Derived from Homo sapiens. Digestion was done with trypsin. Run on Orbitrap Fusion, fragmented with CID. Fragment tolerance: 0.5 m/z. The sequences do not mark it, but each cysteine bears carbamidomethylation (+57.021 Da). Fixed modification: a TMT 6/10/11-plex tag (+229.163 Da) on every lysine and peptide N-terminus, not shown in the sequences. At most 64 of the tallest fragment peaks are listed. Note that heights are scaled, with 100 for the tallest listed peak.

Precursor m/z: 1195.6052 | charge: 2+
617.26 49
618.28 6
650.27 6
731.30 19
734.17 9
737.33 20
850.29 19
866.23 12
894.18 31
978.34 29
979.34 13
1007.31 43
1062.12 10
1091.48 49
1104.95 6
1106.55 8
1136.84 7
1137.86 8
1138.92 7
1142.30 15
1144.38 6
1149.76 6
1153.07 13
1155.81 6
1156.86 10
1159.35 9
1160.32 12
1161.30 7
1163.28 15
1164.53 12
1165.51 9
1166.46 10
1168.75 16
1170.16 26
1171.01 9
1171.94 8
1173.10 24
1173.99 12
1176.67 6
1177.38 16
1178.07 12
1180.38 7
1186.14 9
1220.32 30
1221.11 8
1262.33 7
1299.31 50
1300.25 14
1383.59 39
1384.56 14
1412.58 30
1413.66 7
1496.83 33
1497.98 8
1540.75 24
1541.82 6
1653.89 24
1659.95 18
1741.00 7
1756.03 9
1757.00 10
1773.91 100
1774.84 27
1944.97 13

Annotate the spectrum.
m/z 650.27: y6+
m/z 737.33: y7+
m/z 850.29: y8+
m/z 978.34: y9+
m/z 1091.48: y10+
m/z 1220.32: y11+
m/z 1383.59: y12+
m/z 1496.83: y13+
m/z 1659.95: y14+
m/z 1773.91: y15+
m/z 617.26: b4+
m/z 731.30: b5+
m/z 894.18: b6+
m/z 1007.31: b7+
m/z 1299.31: b9+
m/z 1412.58: b10+
m/z 1540.75: b11+
m/z 1653.89: b12+
m/z 1741.00: b13+
m/z 866.23: a6+
m/z 618.28: b4+ 13C
m/z 1300.25: b9+ 13C
m/z 1384.56: y12+ 13C
m/z 1413.66: b10+ 13C
m/z 1497.98: y13+ 13C
m/z 1541.82: b11+ 13C
m/z 1774.84: y15+ 13C

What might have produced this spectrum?
TNGDNYLYEIQLSSITSSR (confidence 99%)